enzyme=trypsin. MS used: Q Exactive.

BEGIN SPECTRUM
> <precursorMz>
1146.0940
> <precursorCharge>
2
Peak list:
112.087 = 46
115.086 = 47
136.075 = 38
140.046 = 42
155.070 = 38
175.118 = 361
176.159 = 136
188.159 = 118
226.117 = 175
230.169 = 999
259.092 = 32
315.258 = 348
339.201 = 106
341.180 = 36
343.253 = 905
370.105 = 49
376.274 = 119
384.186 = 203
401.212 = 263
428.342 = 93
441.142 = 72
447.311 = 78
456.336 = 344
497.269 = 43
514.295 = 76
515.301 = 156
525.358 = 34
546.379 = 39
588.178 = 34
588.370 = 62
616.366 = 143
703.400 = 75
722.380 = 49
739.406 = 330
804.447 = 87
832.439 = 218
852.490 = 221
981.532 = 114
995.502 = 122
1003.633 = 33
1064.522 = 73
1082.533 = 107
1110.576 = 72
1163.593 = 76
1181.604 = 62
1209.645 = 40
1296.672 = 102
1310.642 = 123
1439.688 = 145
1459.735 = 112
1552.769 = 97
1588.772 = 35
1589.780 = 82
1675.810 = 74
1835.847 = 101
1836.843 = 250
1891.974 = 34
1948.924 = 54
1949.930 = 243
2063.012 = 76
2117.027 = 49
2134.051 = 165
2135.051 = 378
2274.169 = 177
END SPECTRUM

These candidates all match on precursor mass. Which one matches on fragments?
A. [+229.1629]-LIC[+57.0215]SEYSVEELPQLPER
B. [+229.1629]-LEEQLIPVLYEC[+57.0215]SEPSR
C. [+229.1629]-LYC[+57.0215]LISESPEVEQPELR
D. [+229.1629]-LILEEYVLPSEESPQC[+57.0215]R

The peptide is [+229.1629]-LIC[+57.0215]SEYSVEELPQLPER (A). b and y ions matched in the spectrum: 25 for A, 4 for B, 5 for C and 6 for D.

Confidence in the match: 0.99
What each peak is: tag ion = 230.17, b1 = 343.25, y1 = 175.12, a1 = 315.26, b2 = 456.34, y6 = 739.41, y3 = 401.21, y7 = 852.49, b5 = 832.44, y3-NH3 = 384.19, int. PQ = 226.12, b10 = 1439.69, b3 = 616.37, b9 = 1310.64, b6 = 995.50, y8 = 981.53, y12 = 1459.74, b7 = 1082.53, int. LPQ = 339.20, y11 = 1296.67, y15 = 1835.85, b11 = 1552.77, a2 = 428.34, a5 = 804.45, y4 = 514.30, b8-H2O = 1163.59, b4 = 703.40, y14 = 1675.81, b7-H2O = 1064.52, y9 = 1110.58, a3 = 588.37, b8 = 1181.60, y16 = 1948.92, y6-NH3 = 722.38, R-NH3 immonium = 112.09, y4-NH3 = 497.27, y10 = 1209.65, Y immonium = 136.08, y13 = 1588.77, int. EE = 259.09